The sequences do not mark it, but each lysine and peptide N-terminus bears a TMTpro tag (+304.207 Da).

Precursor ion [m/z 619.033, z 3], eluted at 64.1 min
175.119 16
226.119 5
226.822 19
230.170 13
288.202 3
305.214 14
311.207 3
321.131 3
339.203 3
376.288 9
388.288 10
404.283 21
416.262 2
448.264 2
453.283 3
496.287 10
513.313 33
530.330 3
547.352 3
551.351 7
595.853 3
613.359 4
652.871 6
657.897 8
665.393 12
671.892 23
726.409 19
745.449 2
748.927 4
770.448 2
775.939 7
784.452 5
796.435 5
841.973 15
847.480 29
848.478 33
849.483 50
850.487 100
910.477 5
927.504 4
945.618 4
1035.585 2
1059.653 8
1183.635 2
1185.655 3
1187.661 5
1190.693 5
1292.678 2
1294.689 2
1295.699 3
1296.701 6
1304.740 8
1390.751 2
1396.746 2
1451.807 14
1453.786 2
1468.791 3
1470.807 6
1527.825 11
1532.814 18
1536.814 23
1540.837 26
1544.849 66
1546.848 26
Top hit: VFNMNKPGALR
Probability correct: 0.99
Molecular formula: C71[13C]14H141N19[15N]4O20S | Order taken from the database: none
Identified fragments:
175.119 → y1
226.119 → int(PGA)
288.202 → y2
305.214 → whole tag
339.203 → int(PGAL)
376.288 → a1
404.283 → b1
416.262 → y4
496.287 → y5-NH3
513.313 → y5
530.330 → y7^2
551.351 → b2
595.853 → y8^2
613.359 → p-NH3^3
652.871 → y9^2
665.393 → b3
671.892 → b6^2
726.409 → y10^2
748.927 → b8^2
775.939 → b9-NH3^2
784.452 → b9^2
796.435 → b4
910.477 → b5
945.618 → y6
1059.653 → y7
1190.693 → y8
1304.740 → y9
1451.807 → y10

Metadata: Proteins were cut into peptides with trypsin. Instrument | Orbitrap Fusion Lumos.